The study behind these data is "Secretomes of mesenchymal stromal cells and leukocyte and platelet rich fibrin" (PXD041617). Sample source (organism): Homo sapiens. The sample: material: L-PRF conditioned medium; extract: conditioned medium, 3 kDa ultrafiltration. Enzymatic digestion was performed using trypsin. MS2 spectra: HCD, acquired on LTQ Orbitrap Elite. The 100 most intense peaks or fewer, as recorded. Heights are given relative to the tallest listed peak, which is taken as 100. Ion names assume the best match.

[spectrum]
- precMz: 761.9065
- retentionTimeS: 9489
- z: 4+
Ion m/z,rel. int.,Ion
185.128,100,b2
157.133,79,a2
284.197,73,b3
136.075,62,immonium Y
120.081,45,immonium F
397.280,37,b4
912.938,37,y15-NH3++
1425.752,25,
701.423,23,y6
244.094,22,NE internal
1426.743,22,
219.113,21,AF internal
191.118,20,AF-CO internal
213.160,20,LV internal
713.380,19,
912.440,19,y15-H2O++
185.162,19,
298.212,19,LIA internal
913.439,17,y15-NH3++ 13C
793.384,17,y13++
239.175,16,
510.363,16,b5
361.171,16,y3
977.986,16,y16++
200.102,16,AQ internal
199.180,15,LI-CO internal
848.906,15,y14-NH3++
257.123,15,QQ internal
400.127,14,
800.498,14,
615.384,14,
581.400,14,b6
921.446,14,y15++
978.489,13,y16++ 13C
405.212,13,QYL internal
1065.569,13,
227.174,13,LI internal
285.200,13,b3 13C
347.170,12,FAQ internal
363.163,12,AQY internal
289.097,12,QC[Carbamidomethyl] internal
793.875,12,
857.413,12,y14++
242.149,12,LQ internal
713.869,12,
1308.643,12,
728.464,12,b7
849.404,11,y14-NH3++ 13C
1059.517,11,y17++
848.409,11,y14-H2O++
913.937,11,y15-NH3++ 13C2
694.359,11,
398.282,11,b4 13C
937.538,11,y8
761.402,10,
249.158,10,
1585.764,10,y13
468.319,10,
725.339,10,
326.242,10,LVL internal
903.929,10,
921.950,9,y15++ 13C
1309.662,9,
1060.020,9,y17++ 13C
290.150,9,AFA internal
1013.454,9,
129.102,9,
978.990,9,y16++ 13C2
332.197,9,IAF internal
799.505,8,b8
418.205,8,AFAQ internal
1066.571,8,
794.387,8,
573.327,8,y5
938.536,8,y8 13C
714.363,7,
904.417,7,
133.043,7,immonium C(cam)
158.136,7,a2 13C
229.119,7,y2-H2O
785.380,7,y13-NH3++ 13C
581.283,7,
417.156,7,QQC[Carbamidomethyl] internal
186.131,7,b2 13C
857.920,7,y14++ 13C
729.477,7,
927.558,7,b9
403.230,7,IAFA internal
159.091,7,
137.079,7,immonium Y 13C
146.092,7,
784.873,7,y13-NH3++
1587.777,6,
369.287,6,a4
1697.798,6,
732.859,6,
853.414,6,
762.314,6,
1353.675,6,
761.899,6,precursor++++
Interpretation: ALVLIAFAQYLQQC[Carbamidomethyl]PFEDHVKLVNEV
Chance of being right: 99%
Lower-ranked matches: nothing close
Modified residues: carbamidomethylation on C14; Elemental formula: C141H218N34O39S; Theoretical neutral mass: 3043.5841 Da; Mass error: +4.2 ppm; Cleavages seen: 16 of 25; From protein: Albumin (ALB, P02768); Protein positions: 45-70; Taxon: Homo sapiens; Precursor neutral mass: 3043.597 Da; Residues whose order the peaks leave open: A1-L2, C14-D18, H19-V20, L22-V23, N24-V26